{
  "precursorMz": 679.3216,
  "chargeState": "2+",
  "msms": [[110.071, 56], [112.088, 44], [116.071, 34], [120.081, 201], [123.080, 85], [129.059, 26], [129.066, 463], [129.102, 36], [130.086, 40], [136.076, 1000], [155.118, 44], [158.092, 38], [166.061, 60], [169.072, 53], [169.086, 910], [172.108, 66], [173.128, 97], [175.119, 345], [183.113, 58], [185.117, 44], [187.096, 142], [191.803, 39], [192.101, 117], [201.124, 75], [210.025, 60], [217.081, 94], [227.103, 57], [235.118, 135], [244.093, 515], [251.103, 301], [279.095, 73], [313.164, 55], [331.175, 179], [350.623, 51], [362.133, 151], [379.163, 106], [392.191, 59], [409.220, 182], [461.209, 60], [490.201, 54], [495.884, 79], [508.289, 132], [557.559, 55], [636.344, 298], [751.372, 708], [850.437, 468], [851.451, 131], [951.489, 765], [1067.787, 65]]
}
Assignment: GADYTVDQVSFR
Probability: 99%
PTMs: none
Molecular formula: C59H88N16O21
Calculated monoisotopic mass: 1356.6310 Da
Precursor error: -1.7 ppm
Intensity explained: 65%
Backbone bonds with an ion: 9 of 11
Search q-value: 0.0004
Protein's organism: Synechococcus elongatus
Measured neutral mass: 1356.629 Da
Fragment ions:
| m/z | ion |
|---|---|
| 136.076 | Y immonium |
| 951.489 | y8 |
| 751.372 | y6 |
| 244.093 | b3 |
| 850.437 | y7 |
| 129.066 | b2 |
| 175.119 | y1 |
| 251.103 | internal DY-CO |
| 636.344 | y5 |
| 120.081 | F immonium |
| 409.220 | y3 |
| 508.289 | y4 |
| 173.128 | internal TV-CO |
| 201.124 | internal TV |
| 279.095 | internal DY |
| 392.191 | y3-NH3 |
| 183.113 | internal TV-H2O |
| 112.088 | R-NH3 immonium |
| 158.092 | y1-NH3 |

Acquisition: The material is from Synechococcus elongatus PCC 7942 = FACHB-805. Sample conditions: strain: PCC 7942; material: cells; genotype: sucrose export strain (CscB-SPS); extract: streptavidin-enriched biotinylated proteins; comparison: ManS-APEX2 bait versus parent strain without fusion. The peptides result from digestion with trypsin. Instrument for these spectra: Q Exactive. These are deconvoluted peaks, so an ion of higher charge, the precursor included, can appear at its 1+ m/z.